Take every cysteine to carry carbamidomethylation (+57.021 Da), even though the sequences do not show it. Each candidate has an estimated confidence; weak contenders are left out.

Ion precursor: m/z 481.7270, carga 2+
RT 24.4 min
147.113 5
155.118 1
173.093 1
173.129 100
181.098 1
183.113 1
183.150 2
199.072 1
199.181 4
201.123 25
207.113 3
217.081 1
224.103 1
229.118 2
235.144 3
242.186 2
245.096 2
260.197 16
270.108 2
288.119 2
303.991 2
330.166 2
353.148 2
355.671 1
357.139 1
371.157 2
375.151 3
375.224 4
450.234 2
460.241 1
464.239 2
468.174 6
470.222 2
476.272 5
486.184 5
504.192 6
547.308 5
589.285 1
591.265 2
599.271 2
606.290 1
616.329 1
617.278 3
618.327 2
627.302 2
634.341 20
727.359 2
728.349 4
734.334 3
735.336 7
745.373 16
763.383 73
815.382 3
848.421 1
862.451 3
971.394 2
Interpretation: FSTYTSEK [fairly high, 90%]
Calculated monoisotopic mass: 961.4393 Da
Precursor mass error: +0.2 ppm
Explained intensity: 5%
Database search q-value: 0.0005
Species: Bos taurus
Measured neutral mass: 961.439 Da
Annotated peaks: 147.11 y1 | 207.11 a2 | 355.67 y6-H2O++ | 464.24 y4 | 627.30 y5 | 728.35 y6 | 815.38 y7
Apparently also in the isolation window: TVESATDIK/2 at m/z 482.25, with 201.12 b2 | 260.20 y2 | 330.17 b3 | 375.22 y3 | 476.27 y4 | 547.31 y5 | 589.29 b6 | 634.34 y6 | 763.38 y7 | 862.45 y8

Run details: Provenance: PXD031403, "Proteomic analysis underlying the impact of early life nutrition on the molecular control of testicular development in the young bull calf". The analysed material came from Bos taurus. The protein sample was treated with trypsin for digestion. Spectra from Q Exactive, fragmentation method HCD.